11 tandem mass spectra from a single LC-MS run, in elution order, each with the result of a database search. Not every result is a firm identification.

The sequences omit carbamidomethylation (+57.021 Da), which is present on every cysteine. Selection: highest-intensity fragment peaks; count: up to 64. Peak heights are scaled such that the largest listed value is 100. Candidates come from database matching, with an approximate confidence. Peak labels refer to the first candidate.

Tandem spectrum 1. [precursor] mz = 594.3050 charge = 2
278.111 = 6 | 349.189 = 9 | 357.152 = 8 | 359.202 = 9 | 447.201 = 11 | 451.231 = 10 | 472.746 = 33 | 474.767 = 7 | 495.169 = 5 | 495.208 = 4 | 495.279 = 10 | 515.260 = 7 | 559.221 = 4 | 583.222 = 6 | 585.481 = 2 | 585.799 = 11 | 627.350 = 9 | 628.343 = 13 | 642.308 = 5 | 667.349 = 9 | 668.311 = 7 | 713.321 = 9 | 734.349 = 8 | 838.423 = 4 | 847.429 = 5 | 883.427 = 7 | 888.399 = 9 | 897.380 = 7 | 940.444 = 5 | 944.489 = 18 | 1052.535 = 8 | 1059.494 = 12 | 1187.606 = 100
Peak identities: 734.35 y7, 847.43 y8 +I, 944.49 y9 +P, 472.75 y9(2+), 1059.49 y10 +D, 883.43 b8, 940.44 b9 +G, 515.26 y5-18, 585.80 precursor-17(2+), 1187.61 precursor
Proposed sequence: KDPISNPMGTK
Confidence: 99%

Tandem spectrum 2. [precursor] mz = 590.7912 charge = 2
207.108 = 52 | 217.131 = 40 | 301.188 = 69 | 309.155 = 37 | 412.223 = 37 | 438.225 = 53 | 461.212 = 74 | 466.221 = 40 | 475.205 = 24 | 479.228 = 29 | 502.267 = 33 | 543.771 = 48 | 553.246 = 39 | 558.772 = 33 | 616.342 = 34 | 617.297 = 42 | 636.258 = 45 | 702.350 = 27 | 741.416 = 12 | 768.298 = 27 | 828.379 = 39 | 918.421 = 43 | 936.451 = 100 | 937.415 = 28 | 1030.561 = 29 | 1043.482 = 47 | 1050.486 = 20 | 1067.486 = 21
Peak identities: 301.19 y3 +PGK, 702.35 y7, 936.45 y9 +AY, 1067.49 y10 +M, 479.23 b4, 412.22 y4-18, 918.42 y9-18
Proposed sequence: LMAYSNAEPGK
Confidence: 90%

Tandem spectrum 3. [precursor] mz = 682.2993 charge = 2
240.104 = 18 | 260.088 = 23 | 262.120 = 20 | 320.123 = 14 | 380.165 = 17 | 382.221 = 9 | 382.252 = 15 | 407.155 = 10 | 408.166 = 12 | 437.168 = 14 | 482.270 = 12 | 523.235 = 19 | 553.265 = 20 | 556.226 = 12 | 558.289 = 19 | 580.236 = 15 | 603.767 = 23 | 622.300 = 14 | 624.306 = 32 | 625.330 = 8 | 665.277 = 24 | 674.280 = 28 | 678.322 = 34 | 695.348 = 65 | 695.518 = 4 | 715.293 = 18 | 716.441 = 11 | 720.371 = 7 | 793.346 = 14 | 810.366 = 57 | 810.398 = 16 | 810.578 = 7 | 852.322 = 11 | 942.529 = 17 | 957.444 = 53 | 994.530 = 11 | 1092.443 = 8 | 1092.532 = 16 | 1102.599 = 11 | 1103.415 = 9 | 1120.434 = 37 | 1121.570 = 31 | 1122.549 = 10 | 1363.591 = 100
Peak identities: 624.31 y5, 695.35 y6 +A, 810.37 y7 +D, 957.44 y8 +F, 260.09 b3 +SGD, 407.16 b4 +F, 1120.43 b10, 678.32 y6-17, 793.35 y7-17, 1103.42 b10-17, 1092.44 a10, 1363.59 precursor, 320.12 internal-GDF
Proposed sequence: SGDFFDAENHPK
Confidence: 99%

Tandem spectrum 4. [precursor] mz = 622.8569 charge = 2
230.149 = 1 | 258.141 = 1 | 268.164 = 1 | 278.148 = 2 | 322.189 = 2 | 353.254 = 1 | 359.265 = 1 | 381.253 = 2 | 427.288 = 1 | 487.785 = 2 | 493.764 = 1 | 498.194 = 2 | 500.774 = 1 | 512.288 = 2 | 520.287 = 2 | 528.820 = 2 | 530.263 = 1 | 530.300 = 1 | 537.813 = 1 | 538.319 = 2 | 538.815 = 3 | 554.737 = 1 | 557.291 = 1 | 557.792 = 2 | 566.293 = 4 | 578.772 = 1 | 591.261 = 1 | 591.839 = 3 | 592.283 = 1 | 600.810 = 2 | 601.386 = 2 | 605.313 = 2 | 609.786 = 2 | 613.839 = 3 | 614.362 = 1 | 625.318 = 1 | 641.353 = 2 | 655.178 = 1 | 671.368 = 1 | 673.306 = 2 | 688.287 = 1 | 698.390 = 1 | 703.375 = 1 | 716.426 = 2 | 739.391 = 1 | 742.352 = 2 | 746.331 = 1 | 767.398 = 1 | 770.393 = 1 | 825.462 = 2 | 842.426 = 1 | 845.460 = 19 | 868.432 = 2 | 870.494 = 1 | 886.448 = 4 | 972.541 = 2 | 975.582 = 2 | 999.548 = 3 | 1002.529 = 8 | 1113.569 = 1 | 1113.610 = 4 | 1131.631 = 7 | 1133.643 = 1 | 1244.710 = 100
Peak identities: 359.27 y3 +IVK, 601.39 y5 +IE, 716.43 y6 +D, 845.46 y7 +E, 537.81 y9(2+) +TK, 1131.63 y10 +G, 886.45 b8, 999.55 b9 +I, 1113.61 y10-18, 739.39 b7-18, 868.43 b8-18, 1244.71 precursor
Proposed sequence: LGTKEDIEIVK
Confidence: 99%

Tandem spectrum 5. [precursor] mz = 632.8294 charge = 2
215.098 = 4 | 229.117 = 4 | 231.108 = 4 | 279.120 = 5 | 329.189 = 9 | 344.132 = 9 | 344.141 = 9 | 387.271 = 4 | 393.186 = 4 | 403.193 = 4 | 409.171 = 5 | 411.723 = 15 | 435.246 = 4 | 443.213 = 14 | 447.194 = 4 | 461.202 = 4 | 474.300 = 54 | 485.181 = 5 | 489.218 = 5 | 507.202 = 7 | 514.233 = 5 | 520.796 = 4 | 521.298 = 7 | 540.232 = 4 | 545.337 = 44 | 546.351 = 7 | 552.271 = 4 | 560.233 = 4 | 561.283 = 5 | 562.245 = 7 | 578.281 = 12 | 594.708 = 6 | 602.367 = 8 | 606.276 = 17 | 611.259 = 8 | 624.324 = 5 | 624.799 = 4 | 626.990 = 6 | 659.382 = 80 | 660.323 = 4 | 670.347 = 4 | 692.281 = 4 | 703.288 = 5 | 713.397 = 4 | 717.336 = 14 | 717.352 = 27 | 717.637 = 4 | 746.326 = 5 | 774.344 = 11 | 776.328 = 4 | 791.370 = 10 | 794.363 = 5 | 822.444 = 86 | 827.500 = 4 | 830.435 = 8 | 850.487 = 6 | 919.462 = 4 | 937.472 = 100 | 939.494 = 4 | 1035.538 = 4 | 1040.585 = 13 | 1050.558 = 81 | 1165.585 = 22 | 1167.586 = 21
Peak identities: 387.27 y3 +VLR, 474.30 y4 +S, 545.34 y5 +A, 659.38 y6 +N, 822.44 y7 +Y, 411.72 y7(2+), 937.47 y8 +D, 1050.56 y9 +L, 1165.59 y10 +D, 443.21 b4, 606.28 b5 +Y, 919.46 y8-18, 703.29 b6-17, 578.28 a5, 229.12 internal-DL
Proposed sequence: VDLDYNASVLR
Confidence: 99%

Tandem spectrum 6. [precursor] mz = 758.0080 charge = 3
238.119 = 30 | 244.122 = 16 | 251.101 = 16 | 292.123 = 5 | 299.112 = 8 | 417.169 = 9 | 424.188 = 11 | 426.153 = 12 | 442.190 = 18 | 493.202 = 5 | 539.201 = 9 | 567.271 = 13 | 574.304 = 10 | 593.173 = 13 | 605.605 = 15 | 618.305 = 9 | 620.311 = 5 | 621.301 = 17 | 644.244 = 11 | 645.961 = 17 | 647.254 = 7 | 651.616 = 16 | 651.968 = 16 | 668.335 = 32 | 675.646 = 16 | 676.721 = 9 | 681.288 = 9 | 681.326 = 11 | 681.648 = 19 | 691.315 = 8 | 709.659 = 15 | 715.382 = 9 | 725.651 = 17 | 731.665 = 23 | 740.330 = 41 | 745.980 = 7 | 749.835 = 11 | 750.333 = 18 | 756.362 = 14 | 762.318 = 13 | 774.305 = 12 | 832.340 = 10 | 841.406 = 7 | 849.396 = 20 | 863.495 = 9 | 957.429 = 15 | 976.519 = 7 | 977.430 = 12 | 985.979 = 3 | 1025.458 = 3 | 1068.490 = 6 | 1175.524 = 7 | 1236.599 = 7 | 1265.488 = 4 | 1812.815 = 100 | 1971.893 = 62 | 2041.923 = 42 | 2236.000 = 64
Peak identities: 620.31 y4, 976.52 y7 +DLK, 668.34 y10(2+) +TEE, 849.40 y14(2+), 1812.82 y15 +D, 957.43 y16(2+) +T, 2041.92 y18 +AG, 977.43 y17-17(2+), 442.19 b5-18, 644.24 b7-18, 832.34 b9-18
Proposed sequence: ETAGTDSTSSTEEDLKYYFK
Confidence: 90%

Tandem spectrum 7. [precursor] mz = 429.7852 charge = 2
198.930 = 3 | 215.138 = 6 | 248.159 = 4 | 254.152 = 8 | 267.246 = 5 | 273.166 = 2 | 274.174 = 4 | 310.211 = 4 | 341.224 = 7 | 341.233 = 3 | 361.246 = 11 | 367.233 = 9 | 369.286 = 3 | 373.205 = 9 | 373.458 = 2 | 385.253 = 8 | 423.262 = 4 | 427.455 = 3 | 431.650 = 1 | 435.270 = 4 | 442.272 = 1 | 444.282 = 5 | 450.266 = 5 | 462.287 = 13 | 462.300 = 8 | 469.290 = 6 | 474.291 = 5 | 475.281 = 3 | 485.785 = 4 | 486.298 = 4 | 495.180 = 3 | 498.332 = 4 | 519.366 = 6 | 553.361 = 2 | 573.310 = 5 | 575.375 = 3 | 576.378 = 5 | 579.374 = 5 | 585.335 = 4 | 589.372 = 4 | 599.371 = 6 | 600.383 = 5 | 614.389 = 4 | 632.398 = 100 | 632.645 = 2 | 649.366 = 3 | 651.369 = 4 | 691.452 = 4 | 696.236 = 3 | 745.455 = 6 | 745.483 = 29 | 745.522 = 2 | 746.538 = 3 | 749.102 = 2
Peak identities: 248.16 y2 +TK, 361.25 y3 +L, 462.29 y4 +T, 575.38 y5 +I, 632.40 y6 +G, 745.48 y7 +L, 498.33 b5, 444.28 y4-18, 614.39 y6-18, 215.14 internal-IT
Proposed sequence: ILGITLTK
Confidence: 99%

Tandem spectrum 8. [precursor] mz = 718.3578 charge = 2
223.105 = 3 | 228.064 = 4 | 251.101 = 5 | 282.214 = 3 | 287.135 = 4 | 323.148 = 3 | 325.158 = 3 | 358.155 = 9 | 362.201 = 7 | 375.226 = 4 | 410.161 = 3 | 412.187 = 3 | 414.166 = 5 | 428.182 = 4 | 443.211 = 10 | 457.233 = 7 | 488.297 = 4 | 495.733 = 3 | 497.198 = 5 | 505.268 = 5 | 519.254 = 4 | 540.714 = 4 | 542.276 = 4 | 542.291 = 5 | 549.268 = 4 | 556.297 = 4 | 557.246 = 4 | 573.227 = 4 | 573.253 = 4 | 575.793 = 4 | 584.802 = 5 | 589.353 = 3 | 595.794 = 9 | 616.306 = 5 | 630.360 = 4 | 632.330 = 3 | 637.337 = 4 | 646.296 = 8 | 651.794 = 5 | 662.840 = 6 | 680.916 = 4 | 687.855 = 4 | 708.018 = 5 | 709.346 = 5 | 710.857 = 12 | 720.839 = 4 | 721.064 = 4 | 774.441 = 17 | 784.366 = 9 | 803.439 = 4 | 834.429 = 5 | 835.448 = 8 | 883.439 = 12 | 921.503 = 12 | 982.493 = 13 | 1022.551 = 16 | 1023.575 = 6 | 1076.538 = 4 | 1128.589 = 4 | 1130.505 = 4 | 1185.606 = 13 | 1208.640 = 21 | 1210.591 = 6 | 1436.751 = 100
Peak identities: 375.23 y3 +IDK, 589.35 y5 +TI, 774.44 y7 +GQ, 921.50 y8 +F, 1022.55 y9 +T, 1185.61 y10 +Y, 251.10 b2 +SY, 414.17 b3 +Y, 584.80 y10-17(2+), 497.20 b4-18, 223.11 a2, 709.35 precursor-18(2+)
Proposed sequence: SYYTFGQTIIDK
Confidence: 99%

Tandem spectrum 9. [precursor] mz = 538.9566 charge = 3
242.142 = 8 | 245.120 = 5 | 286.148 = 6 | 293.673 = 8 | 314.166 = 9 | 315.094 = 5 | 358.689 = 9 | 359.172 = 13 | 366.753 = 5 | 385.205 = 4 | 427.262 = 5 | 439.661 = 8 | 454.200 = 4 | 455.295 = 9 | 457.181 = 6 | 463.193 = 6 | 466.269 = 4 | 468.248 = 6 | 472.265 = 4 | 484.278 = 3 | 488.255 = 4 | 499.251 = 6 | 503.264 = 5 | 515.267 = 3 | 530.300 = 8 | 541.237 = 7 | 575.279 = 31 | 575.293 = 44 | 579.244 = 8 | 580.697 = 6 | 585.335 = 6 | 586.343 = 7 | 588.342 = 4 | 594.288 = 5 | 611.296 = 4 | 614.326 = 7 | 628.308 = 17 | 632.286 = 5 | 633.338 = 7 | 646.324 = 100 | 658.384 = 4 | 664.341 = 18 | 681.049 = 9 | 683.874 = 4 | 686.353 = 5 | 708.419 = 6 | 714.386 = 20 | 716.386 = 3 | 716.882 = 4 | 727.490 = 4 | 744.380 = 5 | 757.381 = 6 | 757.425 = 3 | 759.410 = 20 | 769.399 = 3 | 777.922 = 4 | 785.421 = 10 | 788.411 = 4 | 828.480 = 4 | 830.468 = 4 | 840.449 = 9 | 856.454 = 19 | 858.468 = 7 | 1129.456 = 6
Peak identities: 488.26 y4, 575.29 y5 +S, 646.32 y6 +A, 759.41 y7 +I, 359.17 b3 +VMQ, 472.27 b4 +I, 585.34 b5 +I, 714.39 b6 +E, 785.42 b7 +A, 856.45 b8 +A, 286.15 y2-17, 628.31 y6-18, 683.87 y13-18(2+), 757.43 a7, 385.21 internal-IEAA, 484.28 internal-QIIE
Proposed sequence: VMQIIEAAIASNAQR
Confidence: 99%

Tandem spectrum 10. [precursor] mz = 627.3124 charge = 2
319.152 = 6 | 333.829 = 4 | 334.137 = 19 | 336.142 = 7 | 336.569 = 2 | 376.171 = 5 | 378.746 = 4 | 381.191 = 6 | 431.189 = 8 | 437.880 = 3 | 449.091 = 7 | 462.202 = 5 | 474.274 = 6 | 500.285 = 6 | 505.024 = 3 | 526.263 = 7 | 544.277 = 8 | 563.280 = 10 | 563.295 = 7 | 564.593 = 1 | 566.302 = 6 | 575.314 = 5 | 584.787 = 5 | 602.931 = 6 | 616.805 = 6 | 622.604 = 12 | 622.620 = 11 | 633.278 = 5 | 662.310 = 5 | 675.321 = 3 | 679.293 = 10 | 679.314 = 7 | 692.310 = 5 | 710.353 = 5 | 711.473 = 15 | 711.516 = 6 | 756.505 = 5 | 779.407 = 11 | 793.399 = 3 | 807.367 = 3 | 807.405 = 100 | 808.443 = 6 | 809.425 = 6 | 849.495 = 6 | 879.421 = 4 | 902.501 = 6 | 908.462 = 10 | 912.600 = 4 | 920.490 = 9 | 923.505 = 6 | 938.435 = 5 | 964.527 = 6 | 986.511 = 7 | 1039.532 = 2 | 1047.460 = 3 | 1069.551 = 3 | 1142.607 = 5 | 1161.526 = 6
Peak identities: 563.28 y5, 710.35 y6 +F, 807.41 y7 +P, 920.49 y8 +L, 334.14 b3 +GEF, 544.28 b5 +LP, 526.26 b5-18, 376.17 internal-PFM
Proposed sequence: GEFLPFMIGDK
Confidence: 45%
Lower-ranked matches: GEFIPFMIGDK (prob. 45%)
Leucine and isoleucine cannot be told apart here.

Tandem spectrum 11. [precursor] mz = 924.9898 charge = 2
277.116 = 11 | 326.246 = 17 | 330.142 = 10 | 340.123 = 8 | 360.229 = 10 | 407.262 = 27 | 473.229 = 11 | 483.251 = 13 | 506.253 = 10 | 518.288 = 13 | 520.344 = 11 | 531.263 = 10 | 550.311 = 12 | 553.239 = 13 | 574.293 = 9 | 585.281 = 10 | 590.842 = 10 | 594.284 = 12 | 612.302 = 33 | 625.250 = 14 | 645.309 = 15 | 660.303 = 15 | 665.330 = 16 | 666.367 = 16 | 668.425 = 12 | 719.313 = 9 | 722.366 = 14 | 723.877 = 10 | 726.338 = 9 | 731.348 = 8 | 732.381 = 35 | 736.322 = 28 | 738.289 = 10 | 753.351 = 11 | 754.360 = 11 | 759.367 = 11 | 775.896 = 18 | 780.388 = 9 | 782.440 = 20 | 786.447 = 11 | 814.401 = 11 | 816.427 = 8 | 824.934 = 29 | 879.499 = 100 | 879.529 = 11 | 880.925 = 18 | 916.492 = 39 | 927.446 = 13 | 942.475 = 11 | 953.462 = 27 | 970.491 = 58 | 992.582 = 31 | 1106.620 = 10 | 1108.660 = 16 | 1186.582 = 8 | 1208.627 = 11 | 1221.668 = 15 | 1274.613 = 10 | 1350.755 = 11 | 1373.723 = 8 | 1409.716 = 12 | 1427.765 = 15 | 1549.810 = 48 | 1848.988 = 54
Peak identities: 407.26 y3 +FIK, 520.34 y4 +L, 782.44 y6 +DF, 879.50 y7 +P, 992.58 y8 +L, 1106.62 y9 +N, 1549.81 y13, 824.93 y14(2+) +V, 970.49 b9, 816.43 y14-17(2+), 483.25 b5-18, 612.30 b6-17, 726.34 b7-17, 953.46 b9-17, 916.49 precursor-17(2+), 1848.99 precursor, 330.14 internal-SNQ
Proposed sequence: TVVSNQNNLPDFLFIK
Confidence: 90%

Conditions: Derived from Flavobacterium johnsoniae. The sample: medium: CYE medium. Protein digestion was performed with trypsin. Spectra were acquired on timsTOF Pro.